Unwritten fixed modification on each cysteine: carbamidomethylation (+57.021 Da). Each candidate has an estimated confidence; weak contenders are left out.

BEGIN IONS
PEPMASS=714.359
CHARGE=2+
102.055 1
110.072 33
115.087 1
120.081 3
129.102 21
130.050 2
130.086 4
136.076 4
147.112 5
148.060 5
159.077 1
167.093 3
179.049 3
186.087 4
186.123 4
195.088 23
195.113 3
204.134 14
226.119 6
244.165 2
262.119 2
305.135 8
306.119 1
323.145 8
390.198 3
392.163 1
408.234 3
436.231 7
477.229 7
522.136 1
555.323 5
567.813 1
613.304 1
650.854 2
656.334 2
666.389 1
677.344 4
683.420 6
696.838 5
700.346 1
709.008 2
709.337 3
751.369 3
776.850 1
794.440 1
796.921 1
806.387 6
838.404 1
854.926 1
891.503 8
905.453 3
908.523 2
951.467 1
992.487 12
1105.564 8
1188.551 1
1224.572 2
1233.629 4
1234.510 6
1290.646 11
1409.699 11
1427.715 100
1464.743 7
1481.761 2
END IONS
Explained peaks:
  102.055 Imm-E
  110.072 Imm-H
  129.102 y1-H2O
  130.086 y1-NH3
  147.112 y1
  167.093 a2
  186.087 internal GQ
  186.123 y2-H2O
  195.088 b2
  204.134 y2
  305.135 b3-H2O
  306.119 b3-NH3
  323.145 b3
  390.198 y4
  408.234 a4
  436.231 b4
  477.229 y5
  677.344 y7
  751.369 b7
  806.387 y8
  838.404 b8
  905.453 y9
  992.487 y10
  1105.564 y11
  1224.572 b12
  1233.629 y12
  1290.646 y13
  1427.715 p
Sequence: HGQISVESLSGEGK
Probability correct: 99%
PTMs: none
Monoisotopic mass: 1426.7052 Da
Explained intensity: 74%
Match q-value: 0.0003
Protein match: Nucleoredoxin (NEMVEDRAFT_v1g184789, A7S2B8)
Protein positions: 17-30
Taxon: Nematostella vectensis
Precursor neutral mass: 1426.703 Da

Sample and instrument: Source organism: Nematostella vectensis. Eggs dejellied with cysteine; lysis in 8 M urea/ammonium bicarbonate, DTT/iodoacetamide, trypsin digestion, C18 StageTip desalting; nanoUHPLC 180-min gradient on 50 cm PepMap C18, Q Exactive Plus, data-dependent top-15 HCD. Proteolytic enzyme: trypsin. Fragment peaks have been charge-reduced to 1+ wherever their charge could be determined.